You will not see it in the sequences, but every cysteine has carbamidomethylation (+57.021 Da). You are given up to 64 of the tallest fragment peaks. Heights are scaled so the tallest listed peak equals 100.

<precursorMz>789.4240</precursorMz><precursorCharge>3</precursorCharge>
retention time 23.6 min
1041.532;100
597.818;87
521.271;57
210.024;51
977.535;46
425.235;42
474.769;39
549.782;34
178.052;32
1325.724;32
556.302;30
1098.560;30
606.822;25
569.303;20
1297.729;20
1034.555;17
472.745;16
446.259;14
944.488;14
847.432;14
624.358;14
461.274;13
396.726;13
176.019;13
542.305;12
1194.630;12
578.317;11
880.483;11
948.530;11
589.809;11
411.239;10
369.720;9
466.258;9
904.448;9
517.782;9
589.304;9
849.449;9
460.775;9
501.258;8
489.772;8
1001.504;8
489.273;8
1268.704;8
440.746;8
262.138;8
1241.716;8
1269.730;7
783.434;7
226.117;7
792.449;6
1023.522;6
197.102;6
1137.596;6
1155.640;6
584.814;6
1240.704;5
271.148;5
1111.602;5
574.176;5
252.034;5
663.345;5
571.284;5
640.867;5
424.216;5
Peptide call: GRPK[Glutaryl]APQVYTIPPPKEQM[Oxidation]AK
Probability correct: 35%
Fragment assignments: 197.102 = b2-NH3, 226.117 = internal PQ, 424.216 = y7++, 425.235 = b7++, 440.746 = y8-CH4SO++, 466.258 = b8-NH3++, 472.745 = y8++, 474.769 = b8++, 489.273 = y9-CH4SO++, 489.772 = y9-CH4SO++ M+1, 521.271 = y9++, 556.302 = b9++, 569.303 = y10-NH3++, 597.818 = b10-H2O++, 606.822 = b10++, 624.358 = b5, 783.434 = parent-H2O+++, 847.432 = y7, 849.449 = b7, 944.488 = y8, 948.530 = b8, 1023.522 = y9-H2O, 1041.532 = y9, 1111.602 = b9, 1137.596 = y10-NH3, 1194.630 = b10-H2O, 1297.729 = a11, 1325.724 = b11

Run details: The sample was digested using trypsin. Spectra from Q Exactive, fragmentation method HCD.